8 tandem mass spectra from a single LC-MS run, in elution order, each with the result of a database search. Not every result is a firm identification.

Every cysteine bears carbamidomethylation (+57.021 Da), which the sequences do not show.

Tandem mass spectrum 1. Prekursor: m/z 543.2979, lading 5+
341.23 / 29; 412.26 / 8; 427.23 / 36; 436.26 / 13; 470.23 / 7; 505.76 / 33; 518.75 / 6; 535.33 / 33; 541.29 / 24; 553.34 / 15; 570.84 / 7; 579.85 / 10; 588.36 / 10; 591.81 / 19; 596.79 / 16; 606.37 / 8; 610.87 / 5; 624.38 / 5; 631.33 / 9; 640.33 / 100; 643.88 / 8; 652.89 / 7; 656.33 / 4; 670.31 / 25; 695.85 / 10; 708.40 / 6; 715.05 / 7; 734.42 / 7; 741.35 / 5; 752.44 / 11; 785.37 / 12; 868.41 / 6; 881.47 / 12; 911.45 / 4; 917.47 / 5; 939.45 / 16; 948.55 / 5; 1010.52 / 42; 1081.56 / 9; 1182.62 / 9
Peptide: EVKPVPTKPVTQEPTAPKEDEAPPK (90%)
Calculated monoisotopic mass: 2711.4382 Da; Intensity explained: 76%; Cleavages seen: 10 of 24; Observed mass: 2711.453 Da
Peak assignments: y4+ (412.26) | y6+ (656.33) | y7+ (785.37) | y9+ (1010.52) | y9++ (505.76) | y10+ (1081.56) | y10++ (541.29) | y11+ (1182.62) | y11++ (591.81) | y12++ (640.33) | y12+++ (427.23) | y17++ (917.47) | b5+ (553.34) | b12++ (652.89) | y12-H2O++ (631.33) | y13-H2O++ (695.85) | b4-H2O+ (436.26) | b5-H2O+ (535.33) | b7-NH3+ (734.42) | b11-H2O++ (579.85) | b12-H2O++ (643.88) | b13-H2O++ (708.40) | int(PKED) (470.23) | int(PTKPVT) (624.38) | int(PKEDEA) (670.31)

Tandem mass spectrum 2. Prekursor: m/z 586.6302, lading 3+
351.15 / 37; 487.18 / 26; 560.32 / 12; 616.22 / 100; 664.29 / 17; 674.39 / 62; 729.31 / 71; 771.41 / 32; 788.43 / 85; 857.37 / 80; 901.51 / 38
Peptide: AHM[Oxidation]MEIQINGGTIAQK (55%) / AHMM[Oxidation]EIQINGGTIAQK (35%)
These differ only in where the modification sits.
Observed mass: 1756.869 Da
Peak assignments under the best match: y7+ (674.39) | y8+ (788.43) | y9+ (901.51) | b4+ (487.18) | b5+ (616.22) | b6+ (729.31) | b7+ (857.37) | y8-NH3+ (771.41)

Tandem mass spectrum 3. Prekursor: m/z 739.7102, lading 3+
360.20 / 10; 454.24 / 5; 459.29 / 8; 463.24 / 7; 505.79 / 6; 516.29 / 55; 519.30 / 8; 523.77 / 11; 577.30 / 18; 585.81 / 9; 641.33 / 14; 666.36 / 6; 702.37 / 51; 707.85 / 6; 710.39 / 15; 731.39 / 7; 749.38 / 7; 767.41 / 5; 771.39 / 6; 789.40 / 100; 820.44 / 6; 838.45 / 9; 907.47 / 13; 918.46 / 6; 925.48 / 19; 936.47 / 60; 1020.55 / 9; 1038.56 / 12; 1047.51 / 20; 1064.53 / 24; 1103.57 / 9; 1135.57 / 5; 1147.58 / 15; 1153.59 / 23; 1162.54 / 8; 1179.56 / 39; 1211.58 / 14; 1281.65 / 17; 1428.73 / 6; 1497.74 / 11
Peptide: LTGKHETASIDQFSWGVANR (99%)
Calculated monoisotopic mass: 2216.0974 Da; Intensity explained: 85%; Cleavages seen: 11 of 19; Observed mass: 2216.109 Da
Peak assignments: y3+ (360.20) | y5+ (516.29) | y6+ (702.37) | y7+ (789.40) | y8+ (936.47) | y9+ (1064.53) | y10+ (1179.56) | b6+ (666.36) | b7+ (767.41) | b8+ (838.45) | b9+ (925.48) | b9++ (463.24) | b10+ (1038.56) | b11+ (1153.59) | b11++ (577.30) | b12+ (1281.65) | b12++ (641.33) | b13+ (1428.73) | y7-H2O+ (771.39) | y8-H2O+ (918.46) | y9-NH3+ (1047.51) | y9-H2O++ (523.77) | y10-NH3+ (1162.54) | b8-H2O+ (820.44) | b9-H2O+ (907.47) | b9-H2O++ (454.24) | b10-H2O+ (1020.55) | b14-H2O+ (1497.74) | b14-H2O++ (749.38)

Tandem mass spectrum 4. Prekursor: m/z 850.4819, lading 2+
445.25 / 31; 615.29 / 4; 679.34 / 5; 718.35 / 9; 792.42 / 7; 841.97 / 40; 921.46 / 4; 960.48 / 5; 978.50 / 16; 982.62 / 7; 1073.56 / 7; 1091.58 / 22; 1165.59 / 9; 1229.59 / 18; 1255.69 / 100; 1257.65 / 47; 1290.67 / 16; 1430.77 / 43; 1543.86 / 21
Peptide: RIPFLLLEASDGVGGR (90%)
Calculated monoisotopic mass: 1698.9417 Da; Intensity explained: 40%; Cleavages seen: 6 of 15; Observed mass: 1698.949 Da
Peak assignments: y5+ (445.25) | y8+ (718.35) | y10+ (960.48) | y11+ (1073.56) | y14+ (1430.77) | y15+ (1543.86) | b8+ (982.62) | precursor-NH3++ (841.97)

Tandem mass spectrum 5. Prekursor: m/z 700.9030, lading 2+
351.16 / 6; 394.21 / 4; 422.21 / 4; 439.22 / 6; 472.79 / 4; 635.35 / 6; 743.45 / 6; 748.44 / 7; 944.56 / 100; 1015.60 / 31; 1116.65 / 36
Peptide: GNLTAPVIFALER (90%)
Calculated monoisotopic mass: 1399.7823 Da; Intensity explained: 88%; Cleavages seen: 5 of 12; Observed mass: 1399.791 Da
Peak assignments: y5+ (635.35) | y6+ (748.44) | y8+ (944.56) | y8++ (472.79) | y9+ (1015.60) | y10+ (1116.65)

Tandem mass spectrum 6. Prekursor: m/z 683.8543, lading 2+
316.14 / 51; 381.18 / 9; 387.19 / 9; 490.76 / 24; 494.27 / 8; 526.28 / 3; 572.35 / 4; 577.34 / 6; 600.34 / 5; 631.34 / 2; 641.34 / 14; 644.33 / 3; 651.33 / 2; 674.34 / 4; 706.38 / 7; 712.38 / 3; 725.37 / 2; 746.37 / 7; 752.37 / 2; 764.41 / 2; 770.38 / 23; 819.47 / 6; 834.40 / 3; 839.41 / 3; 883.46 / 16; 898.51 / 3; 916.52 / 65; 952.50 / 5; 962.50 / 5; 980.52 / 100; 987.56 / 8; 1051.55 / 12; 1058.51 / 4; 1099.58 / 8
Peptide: SDLAPLEFLM[Oxidation]SK (99%)
Calculated monoisotopic mass: 1365.6850 Da; Intensity explained: 75%; Cleavages seen: 7 of 11; Observed mass: 1365.694 Da
Peak assignments: y3+ (381.18) | y4+ (494.27) | y5+ (641.34) | y6+ (770.38) | y7+ (883.46) | y8+ (980.52) | y8++ (490.76) | y9+ (1051.55) | y9++ (526.28) | b4+ (387.19) | y5-CH4SO+ (577.34) | y6-CH4SO+ (706.38) | y6-H2O+ (752.37) | y8-CH4SO+ (916.52) | y8-H2O+ (962.50) | y9-CH4SO+ (987.56) | y11-H2O++ (631.34) | int(PLEFL) (600.34)

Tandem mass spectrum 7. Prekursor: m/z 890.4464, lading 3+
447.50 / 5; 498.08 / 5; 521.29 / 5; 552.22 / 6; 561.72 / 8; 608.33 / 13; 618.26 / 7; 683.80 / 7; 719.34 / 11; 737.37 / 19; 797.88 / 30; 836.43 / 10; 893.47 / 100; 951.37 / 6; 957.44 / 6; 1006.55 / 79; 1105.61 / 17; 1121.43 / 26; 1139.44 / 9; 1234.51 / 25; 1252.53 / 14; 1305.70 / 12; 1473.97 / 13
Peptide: FEDDSIDETSILAQVLGVESSISSK (90%)
Calculated monoisotopic mass: 2668.2967 Da; Intensity explained: 74%; Cleavages seen: 10 of 24; Observed mass: 2668.317 Da
Peak assignments: y5+ (521.29) | y6+ (608.33) | y7+ (737.37) | y8+ (836.43) | y9+ (893.47) | y10+ (1006.55) | y11+ (1105.61) | b8+ (951.37) | b10+ (1139.44) | b11+ (1252.53) | b10-H2O+ (1121.43) | b11-H2O+ (1234.51)

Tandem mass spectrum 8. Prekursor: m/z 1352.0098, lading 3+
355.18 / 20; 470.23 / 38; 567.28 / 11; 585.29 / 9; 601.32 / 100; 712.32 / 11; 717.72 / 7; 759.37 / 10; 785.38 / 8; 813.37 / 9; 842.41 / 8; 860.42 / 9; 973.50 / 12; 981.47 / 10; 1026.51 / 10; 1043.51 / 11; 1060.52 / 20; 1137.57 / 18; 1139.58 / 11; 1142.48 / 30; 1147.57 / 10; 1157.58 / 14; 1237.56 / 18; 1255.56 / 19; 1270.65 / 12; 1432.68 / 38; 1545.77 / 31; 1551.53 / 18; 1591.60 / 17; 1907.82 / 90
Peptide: FQPESGLTLSSDGILGPLGSELPDDGVDLTVDDIPSAVDI (60%)
Observed mass: 4053.008 Da
Peak assignments: y6+ (601.32) | y10+ (1043.51) | b7+ (759.37) | b8+ (860.42) | b9+ (973.50) | b10+ (1060.52) | b11+ (1147.57) | b14+ (1432.68) | b15+ (1545.77) | b3-H2O+ (355.18) | b8-H2O+ (842.41) | int(PESGLT) (585.29)

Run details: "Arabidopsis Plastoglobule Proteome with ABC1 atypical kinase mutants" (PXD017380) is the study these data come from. Material from Arabidopsis thaliana was analysed. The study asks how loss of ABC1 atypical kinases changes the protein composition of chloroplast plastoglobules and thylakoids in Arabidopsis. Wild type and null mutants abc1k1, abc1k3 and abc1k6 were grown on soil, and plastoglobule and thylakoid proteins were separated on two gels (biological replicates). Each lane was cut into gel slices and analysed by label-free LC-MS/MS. Sample details: strain: Col-0; time: 2.5 weeks growth; medium: soil, 16 hour photoperiod. The digesting enzyme was trypsin. Which instrument? Q Exactive.